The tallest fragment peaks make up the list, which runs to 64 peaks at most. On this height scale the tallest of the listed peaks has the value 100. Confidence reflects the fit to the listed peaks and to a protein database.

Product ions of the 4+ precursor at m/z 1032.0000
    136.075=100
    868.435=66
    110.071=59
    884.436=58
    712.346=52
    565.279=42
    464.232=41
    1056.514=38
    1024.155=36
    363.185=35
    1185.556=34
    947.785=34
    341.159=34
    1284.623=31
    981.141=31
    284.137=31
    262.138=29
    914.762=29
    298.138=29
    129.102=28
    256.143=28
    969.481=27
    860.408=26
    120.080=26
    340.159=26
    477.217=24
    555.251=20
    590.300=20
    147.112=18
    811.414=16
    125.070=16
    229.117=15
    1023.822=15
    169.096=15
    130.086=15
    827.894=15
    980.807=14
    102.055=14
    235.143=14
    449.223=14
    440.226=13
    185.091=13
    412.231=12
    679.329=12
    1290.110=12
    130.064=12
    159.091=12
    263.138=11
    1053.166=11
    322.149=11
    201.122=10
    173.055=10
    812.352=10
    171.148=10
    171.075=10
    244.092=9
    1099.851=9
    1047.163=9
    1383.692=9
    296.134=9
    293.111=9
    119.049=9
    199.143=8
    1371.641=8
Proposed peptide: TTHHISVHNSKDPAEIPWGVDGAEYVVESTGVFTTTDK (prob. 99%)
Modifications: none | Calculated monoisotopic mass: 4123.9763 Da | Mass error: -1.3 ppm | Matched intensity: 93% | Backbone bonds with an ion: 20 of 37 | Neutral mass: 4123.971 Da
Peak labels:
- 102.055: E immonium
- 110.071: H immonium
- 120.080: F immonium
- 129.102: y1-H2O
- 130.086: y1-NH3
- 136.075: Y immonium
- 147.112: y1
- 159.091: W immonium
- 169.096: int. PA
- 171.148: int. VV-CO
- 173.055: int. DG
- 185.091: b2-H2O
- 199.143: int. VV
- 201.122: int. IS
- 229.117: int. VE
- 235.143: int. YV-CO
- 244.092: int. DGA
- 256.143: int. PW-CO
- 262.138: y2
- 263.138: int. YV
- 284.137: int. PW
- 293.111: int. EY
- 298.138: int. PAE
- 322.149: b3-H2O
- 340.159: b3
- 341.159: int. PWG
- 363.185: y3
- 440.226: int. PWGV
- 449.223: a4
- 464.232: y4
- 477.217: b4
- 555.251: int. PWGVD
- 565.279: y5
- 590.300: b5
- 679.329: b12++
- 712.346: y6
- 811.414: y7
- 827.894: b15++
- 860.408: b24+++
- 868.435: y8
- 884.436: b16++
- 914.762: b25+++
- 947.785: b26+++
- 969.481: y9
- 980.807: b27+++
- 981.141: b27+++ 13C
- 1023.822: b28+++
- 1024.155: b28+++ 13C
- 1056.514: y10
- 1185.556: y11
- 1284.623: y12
- 1290.110: b24++
- 1371.641: b25++
- 1383.692: y13

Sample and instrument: The origin of the sample is Brugia malayi. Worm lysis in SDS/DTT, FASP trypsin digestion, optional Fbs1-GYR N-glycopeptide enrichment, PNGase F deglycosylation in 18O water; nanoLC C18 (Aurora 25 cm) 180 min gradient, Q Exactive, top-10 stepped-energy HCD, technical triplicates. Proteins were subjected to digestion with trypsin. Acquisition was done on Q Exactive.